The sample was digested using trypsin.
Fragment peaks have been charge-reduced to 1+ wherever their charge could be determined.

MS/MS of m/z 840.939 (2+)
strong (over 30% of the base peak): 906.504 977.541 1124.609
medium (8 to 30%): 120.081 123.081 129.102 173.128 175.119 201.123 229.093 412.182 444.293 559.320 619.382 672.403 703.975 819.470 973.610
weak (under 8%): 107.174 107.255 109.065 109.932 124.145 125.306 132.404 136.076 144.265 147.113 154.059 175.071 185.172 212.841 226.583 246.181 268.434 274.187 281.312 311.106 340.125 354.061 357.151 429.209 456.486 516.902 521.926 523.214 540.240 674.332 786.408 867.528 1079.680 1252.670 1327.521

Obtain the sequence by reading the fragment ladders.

Since the precursor at m/z 840.939 has charge 2+, its neutral mass is 1679.863 Da.

Beginning at water plus a proton (19.018), read the y ions from the C-terminus:
y1 175.119: +156.101 = R
y2 274.187: +99.068 = V
y? 444.293: +170.106 = a mass that would fit A + V, or G + L/I
y? 559.320: +115.027 = D
y? 672.403: +113.083 = L/I
y? 819.470: +147.067 = F
y? 906.504: +87.034 = S
y? 977.541: +71.037 = A
y? 1124.609: +147.068 = F
y? 1252.670: +128.061 = Q
Going from the last y ion to the whole peptide (MH+): 428.20 = a gap, left open

The b-ion series, read from the N-terminus, with a start of 1.007 (one proton):
b2 201.123: +200.116 = a mass that would fit L/I + S, or T + V
b4 429.209: +228.086 = a mass that would fit M + P, or N + N

From these steps alone: (200.116 Da)(228.086 Da)QFASFLD(170.106 Da)VR. Mass does not tell L from I, so L stands for either.

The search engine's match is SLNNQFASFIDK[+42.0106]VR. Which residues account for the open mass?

SL accounts for the 200.116 gap (calc. 200.116).
NN accounts for the 228.086 gap (calc. 228.086).
K[+42.0106] accounts for the 170.106 gap (calc. 170.106).
Its calculated mass is 1679.863 Da, and the precursor gives 1679.863.

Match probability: 90%
Fragment ions:
977.541,y8
1124.609,y9
906.504,y7
173.128,a2
444.293,y3
819.470,y6
175.119,y1
559.320,y4
229.093,int. NN
672.403,y5
201.123,b2
120.081,Imm-F
412.182,b4-NH3
1252.670,y10
429.209,b4
357.151,int. NNQ
274.187,y2
540.240,b5-NH3